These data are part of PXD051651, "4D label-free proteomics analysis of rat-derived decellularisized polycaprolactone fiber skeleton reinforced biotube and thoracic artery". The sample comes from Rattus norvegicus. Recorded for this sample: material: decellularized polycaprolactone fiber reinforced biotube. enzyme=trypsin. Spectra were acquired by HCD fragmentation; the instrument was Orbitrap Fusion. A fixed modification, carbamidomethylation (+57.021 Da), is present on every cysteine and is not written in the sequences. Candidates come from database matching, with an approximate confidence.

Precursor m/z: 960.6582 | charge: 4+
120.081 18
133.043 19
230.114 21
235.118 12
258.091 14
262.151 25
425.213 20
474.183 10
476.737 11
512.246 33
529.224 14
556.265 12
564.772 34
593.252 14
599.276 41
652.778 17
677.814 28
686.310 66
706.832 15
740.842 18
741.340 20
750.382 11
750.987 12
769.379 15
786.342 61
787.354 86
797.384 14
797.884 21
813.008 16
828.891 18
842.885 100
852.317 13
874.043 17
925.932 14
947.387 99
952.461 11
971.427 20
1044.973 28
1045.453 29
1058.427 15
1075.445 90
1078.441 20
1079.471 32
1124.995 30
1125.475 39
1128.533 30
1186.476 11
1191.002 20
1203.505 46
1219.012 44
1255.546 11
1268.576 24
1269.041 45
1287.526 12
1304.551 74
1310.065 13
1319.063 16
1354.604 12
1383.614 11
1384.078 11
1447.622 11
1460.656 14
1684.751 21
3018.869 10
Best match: PHHFHLSASNPEGCLPCFCMGVTQQCTSSSYSR - 0.99
PTMs: only the fixed ones
Elemental formula: C160H239N49O52S5
Theoretical neutral mass: 3838.6167 Da
Precursor mass error: -3.4 ppm
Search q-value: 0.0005
Source protein: Heparan sulfate proteoglycan 2 (Hspg2, F1LTJ5)
Location: 1325-1357
Order taken from the database: P1-H2, H3-L6, S7-N10, P11-E12, G13-C14, P16-C17, C19-M20, S32-R33
Annotation:
* 120.08 = imm F
* 133.04 = imm C(cam)
* 230.11 = internal-TQ
* 235.12 = b_2
* 258.09 = internal-PC
* 262.15 = y_2
* 425.21 = y_3
* 512.25 = y_4
* 529.22 = y_9-H2O^2+
* 564.77 = b_10^2+
* 593.25 = y_10-H2O^2+
* 599.28 = y_5
* 652.78 = y_11^2+
* 677.81 = b_12^2+
* 686.31 = y_6
* 769.38 = b_6
* 786.34 = b_14^2+
* 787.35 = y_7
* 813.01 = b_21^3+
* 842.89 = b_15^2+
* 947.39 = y_8
* 971.43 = b_17^2+
* 1044.97 = b_18^2+
* 1058.43 = y_9-NH3
* 1075.45 = y_9
* 1078.44 = y_18^2+
* 1128.53 = b_10
* 1186.48 = y_10-NH3
* 1203.51 = y_10
* 1219.01 = b_21^2+
* 1287.53 = y_11-NH3
* 1304.55 = y_11
* 1310.07 = b_23-H2O^2+
* 1319.06 = b_23^2+
* 1460.66 = y_13
* 1684.75 = b_15